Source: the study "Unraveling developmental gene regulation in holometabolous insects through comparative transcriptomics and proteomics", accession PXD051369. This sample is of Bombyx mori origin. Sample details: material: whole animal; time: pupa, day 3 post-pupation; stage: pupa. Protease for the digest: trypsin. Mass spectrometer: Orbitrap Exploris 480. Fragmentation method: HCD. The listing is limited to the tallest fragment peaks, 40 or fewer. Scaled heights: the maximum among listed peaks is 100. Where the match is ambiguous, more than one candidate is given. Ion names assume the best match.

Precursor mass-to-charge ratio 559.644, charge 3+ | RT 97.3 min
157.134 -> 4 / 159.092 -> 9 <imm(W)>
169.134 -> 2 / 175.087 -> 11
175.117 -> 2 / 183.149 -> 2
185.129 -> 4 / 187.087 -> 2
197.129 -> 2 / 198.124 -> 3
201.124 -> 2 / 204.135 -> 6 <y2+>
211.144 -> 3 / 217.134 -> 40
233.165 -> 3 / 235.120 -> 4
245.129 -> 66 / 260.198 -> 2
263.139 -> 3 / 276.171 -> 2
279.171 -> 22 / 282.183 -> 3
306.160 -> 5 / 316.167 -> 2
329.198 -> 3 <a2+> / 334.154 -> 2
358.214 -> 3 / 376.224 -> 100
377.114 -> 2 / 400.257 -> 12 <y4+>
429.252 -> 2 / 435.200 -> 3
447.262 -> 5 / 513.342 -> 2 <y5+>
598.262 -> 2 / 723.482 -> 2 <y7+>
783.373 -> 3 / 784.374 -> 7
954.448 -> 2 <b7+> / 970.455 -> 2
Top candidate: (cam)-IWPHAEYPLIPVGK
Probability: 0.30
Other candidates: IWPH(cam)AEYPLIPVGK [0.05]